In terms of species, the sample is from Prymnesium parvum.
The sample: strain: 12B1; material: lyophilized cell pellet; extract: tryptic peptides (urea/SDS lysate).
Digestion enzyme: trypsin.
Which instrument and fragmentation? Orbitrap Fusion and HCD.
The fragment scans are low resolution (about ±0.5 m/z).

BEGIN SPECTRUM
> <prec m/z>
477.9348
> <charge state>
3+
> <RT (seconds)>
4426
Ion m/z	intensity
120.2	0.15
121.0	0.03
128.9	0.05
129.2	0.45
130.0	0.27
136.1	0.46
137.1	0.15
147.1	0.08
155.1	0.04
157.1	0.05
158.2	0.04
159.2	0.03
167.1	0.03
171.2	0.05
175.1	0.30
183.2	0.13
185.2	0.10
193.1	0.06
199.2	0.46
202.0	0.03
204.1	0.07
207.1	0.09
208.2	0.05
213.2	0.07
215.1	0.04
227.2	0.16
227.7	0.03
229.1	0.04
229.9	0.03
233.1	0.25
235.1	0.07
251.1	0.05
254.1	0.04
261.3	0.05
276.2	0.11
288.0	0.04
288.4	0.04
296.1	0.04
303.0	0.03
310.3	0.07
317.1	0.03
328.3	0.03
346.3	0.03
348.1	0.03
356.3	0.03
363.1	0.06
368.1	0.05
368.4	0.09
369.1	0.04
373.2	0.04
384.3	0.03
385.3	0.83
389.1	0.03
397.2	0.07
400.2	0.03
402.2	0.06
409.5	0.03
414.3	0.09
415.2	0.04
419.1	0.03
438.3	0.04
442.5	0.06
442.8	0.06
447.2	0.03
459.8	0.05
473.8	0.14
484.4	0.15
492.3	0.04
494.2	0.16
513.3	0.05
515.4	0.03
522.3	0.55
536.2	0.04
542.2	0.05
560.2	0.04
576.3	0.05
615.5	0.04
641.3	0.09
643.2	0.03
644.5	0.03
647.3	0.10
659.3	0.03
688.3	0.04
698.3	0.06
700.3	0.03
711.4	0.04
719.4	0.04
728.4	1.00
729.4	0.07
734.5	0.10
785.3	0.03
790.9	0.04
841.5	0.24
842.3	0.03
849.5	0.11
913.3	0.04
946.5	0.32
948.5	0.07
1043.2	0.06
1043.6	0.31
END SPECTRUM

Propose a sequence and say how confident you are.
IFKPPDSYVPIR
How sure: very strong
Other candidates: -

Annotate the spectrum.
120.2 F immonium, 136.1 Y immonium, 157.1 y1-H2O, 175.1 y1, 233.1 a2, 261.3 b2, 385.3 y3, 473.8 y8^2+, 484.4 y4, 522.3 y9^2+, 647.3 y5, 734.5 y6, 849.5 y7, 946.5 y8, 948.5 b8, 1043.6 y9

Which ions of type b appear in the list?
b2 and b8.

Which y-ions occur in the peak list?
y1, y3, y4, y5, y6, y7, y8 and y9.